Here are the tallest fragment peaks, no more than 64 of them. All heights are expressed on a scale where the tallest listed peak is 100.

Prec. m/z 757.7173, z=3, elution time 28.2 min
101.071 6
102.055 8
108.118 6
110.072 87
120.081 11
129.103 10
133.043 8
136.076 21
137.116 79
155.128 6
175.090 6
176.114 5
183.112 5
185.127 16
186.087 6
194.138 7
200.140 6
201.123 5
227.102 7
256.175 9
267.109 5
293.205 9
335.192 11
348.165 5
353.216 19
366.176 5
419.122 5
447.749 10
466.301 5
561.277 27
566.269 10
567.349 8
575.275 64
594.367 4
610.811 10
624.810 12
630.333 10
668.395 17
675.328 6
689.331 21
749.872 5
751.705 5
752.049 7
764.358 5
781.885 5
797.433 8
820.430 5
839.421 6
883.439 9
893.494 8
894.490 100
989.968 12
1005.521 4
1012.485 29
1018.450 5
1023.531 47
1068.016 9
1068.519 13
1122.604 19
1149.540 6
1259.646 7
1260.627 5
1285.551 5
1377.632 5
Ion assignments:
185.127	y1 +R[Label:13C(6)15N(4)]
353.216	y3 +PA
466.301	y4 +L
567.349	y5 +T
668.395	y6 +T
797.433	y7 +E
894.490	y8 +P
447.749	y8 2+
1023.531	y9 +E
1122.604	y10 +V
630.333	y11 2+ +H
989.968	y17 2+
1068.016	y19 2+ +GV
194.138	b2 +K[Label:13C(6)15N(2)]G
293.205	b3 +V
594.367	b6 +STL
883.439	b8 +C[Carbamidomethyl]E
1012.485	b9 +E
1149.540	b10 +H
575.275	b10 2+
624.810	b11 2+ +V
689.331	b12 2+ +E
1005.521	y9-H2O
566.269	b10-H2O 2+
227.102	internal EP
267.109	internal EH
348.165	internal EHV-H2O
366.176	internal EHV
419.122	internal C[Carbamidomethyl]EE
102.055	imm E
110.072	imm H
133.043	imm C(cam)
1068.519	y19 2+ M+1
Interpretation: K[Label:13C(6)15N(2)]GVSTLC[Carbamidomethyl]EEHVEPETTLPAR[Label:13C(6)15N(4)] (confident, 99%)
PTMs: a heavy SILAC label on K1, carbamidomethylation on C7 and a heavy SILAC label on R20
Chemical formula: C83[13C]12H157N21[15N]6O34S
Calculated mass: 2270.1332 Da
Precursor error: -1.4 ppm
Intensity explained: 66%
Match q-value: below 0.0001
From protein: Lysine-rich nucleolar protein 1 (KNOP1, Q1ED39)
Protein's organism: Homo sapiens
Observed mass: 2270.130 Da
Residues the ladder does not order: S4-L6, C7-E8, P18-A19

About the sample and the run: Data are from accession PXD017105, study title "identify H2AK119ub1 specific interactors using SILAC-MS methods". Source species: Homo sapiens. The proteins had been digested by trypsin. Fragmentation was carried out by HCD, with Q Exactive as the instrument.